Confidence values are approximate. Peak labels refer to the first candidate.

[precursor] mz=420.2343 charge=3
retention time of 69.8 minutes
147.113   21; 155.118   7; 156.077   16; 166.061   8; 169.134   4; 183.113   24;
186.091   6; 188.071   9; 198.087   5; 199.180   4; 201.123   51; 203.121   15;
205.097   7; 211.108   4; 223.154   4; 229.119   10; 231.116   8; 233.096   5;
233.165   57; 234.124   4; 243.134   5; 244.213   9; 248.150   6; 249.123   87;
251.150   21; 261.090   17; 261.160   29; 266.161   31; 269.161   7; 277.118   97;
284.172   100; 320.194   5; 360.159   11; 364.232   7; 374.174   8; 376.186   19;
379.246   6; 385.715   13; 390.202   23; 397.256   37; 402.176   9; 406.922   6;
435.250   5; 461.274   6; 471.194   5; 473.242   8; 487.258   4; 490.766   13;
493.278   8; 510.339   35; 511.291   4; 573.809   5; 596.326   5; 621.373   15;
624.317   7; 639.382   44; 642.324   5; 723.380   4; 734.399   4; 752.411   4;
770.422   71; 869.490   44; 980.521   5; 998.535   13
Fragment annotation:
  147.113 y1
  284.172 y2
  397.256 y3
  510.339 y4
  639.382 y5
  320.194 y5++
  770.422 y6
  385.715 y6++
  869.490 y7
  435.250 y7++
  998.535 y8
  261.160 b2
  390.202 b3
  266.161 y2-H2O
  379.246 y3-H2O
  621.373 y5-H2O
  752.411 y6-H2O
  980.521 y8-H2O
  490.766 y8-H2O++
  233.165 a2
  201.123 int. EV-CO
  203.121 int. VM-CO
  211.108 int. EV-H2O
  223.154 int. IH-CO
  229.119 int. EV
  231.116 int. VM
  233.096 int. ME-CO
  243.134 int. EI
  249.123 int. FE-CO
  251.150 int. IH
  261.090 int. ME
  277.118 int. FE
  360.159 int. EVM
  364.232 int. IIH
  374.174 int. MEI
  376.186 int. FEV
  473.242 int. VMEI
  487.258 int. MEII
  493.278 int. EIIH
Peptide: IFEVMEIIHK (99%)
PTMs: none
Chemical formula: C59H95N13O15S
Monoisotopic mass: 1257.6791 Da
Precursor error: +1.5 ppm
Intensity explained: 84%
Backbone bonds with an ion: 8 of 9
Neutral mass: 1257.681 Da
Residues the ladder does not order: I1-F2

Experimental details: The sample was obtained from Entamoeba histolytica HM-1:IMSS. Sample details: strain: HM-1:IMSS; material: trophozoites; genotype: empty vector (pEhEx-HA mock); treatment: DSP crosslinking; medium: BIS medium; extract: anti-HA co-immunoprecipitation eluate. Proteins were subjected to digestion with trypsin. Instrument used: Orbitrap Fusion Lumos.